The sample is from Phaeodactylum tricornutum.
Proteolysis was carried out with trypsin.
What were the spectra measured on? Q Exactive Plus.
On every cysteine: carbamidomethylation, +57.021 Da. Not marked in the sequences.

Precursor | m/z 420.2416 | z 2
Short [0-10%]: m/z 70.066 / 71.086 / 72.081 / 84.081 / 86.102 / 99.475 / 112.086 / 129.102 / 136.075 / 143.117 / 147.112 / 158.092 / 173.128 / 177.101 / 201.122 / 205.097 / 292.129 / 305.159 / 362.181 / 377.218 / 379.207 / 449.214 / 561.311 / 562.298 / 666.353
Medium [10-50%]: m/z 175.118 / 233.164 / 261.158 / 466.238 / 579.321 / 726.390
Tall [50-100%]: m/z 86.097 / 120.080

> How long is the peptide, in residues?
Peptide length = 7 residues.

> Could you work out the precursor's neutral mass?
838.469 Da, found by subtracting 1.00728 from the m/z and multiplying the difference by 2.

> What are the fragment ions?
175.118: y1 | 379.207: y3 | 466.238: y4 | 579.321: y5 | 726.390: y6 | 261.158: b2 | 158.092: y1-17 | 305.159: y2-17 | 362.181: y3-17 | 449.214: y4-17 | 561.311: y5-18 | 562.298: y5-17 | 233.164: a2 | 173.128: internal LS-28 | 177.101: internal GF-28 | 201.122: internal LS | 205.097: internal GF | 292.129: internal SGF | 86.097: Imm-L/I | 112.086: Imm-R-17 | 120.080: Imm-F

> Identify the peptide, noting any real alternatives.
* LFLSGFR (confidence 0.99)

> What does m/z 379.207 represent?
The ion at m/z 379.207 is y3, corresponding to the last 3 residues (GFR), charge 1+.